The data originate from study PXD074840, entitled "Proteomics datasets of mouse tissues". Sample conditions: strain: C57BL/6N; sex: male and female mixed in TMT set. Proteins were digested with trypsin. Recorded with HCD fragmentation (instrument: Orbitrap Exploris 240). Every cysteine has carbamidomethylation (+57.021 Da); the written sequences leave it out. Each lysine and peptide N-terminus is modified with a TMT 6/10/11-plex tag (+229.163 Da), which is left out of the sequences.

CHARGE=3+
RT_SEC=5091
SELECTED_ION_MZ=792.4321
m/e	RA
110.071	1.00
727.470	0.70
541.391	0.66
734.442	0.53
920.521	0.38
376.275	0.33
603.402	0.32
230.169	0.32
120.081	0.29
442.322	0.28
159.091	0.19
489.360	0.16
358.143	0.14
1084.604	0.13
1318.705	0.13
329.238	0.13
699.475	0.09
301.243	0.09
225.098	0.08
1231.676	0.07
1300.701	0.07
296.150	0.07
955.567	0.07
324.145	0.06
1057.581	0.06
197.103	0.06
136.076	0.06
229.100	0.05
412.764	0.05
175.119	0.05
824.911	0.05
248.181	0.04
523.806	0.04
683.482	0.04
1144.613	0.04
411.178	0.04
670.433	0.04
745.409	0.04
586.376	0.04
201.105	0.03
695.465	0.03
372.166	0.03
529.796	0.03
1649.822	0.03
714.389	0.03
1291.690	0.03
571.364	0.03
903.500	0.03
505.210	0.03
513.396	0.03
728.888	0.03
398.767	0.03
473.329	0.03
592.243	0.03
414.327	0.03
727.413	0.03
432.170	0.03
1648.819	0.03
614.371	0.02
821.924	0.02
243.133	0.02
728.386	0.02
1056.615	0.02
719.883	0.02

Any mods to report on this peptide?
The answer is no.

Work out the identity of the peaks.
- Imm-H, 110.07
- b4, 727.47
- b3, 541.39
- y4, 734.44
- y5, 920.52
- y1, 376.28
- y3, 603.40
- intact tag, 230.17
- Imm-F, 120.08
- b2, 442.32
- Imm-W, 159.09
- y2, 489.36
- internal PME, 358.14
- b7, 1084.60
- b9, 1318.71
- b1, 329.24
- a4, 699.48
- a1, 301.24
- internal SH, 225.10
- b8, 1231.68
- b9-H2O, 1300.70
- internal HW-CO, 296.15
- b6, 955.57
- internal HW, 324.15
- y6, 1057.58
- internal SH-CO, 197.10
- internal PM, 229.10
- y11²⁺, 824.91
- y7, 1144.61
- internal SHW, 411.18
- y3-NH3, 586.38
- internal PM-CO, 201.11
- internal FSH, 372.17
- y11 iso1, 1649.82
- y8, 1291.69
- y5-NH3, 903.50
- internal PMEF, 505.21
- a3, 513.40
- b10²⁺ iso1, 728.89
- internal PMEFS, 592.24
- a2, 414.33
- internal WMN, 432.17
- y11, 1648.82
- b10²⁺, 728.39
- a7, 1056.62

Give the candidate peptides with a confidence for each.
1) VLVWPMEFSHWMNIK (very strong, 99%)

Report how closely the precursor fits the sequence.
A theoretical m/z of 792.4318 puts the error at +0.4 ppm.

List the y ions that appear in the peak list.
y1, y2, y3, y4, y5, y6, y7, y8 and y11.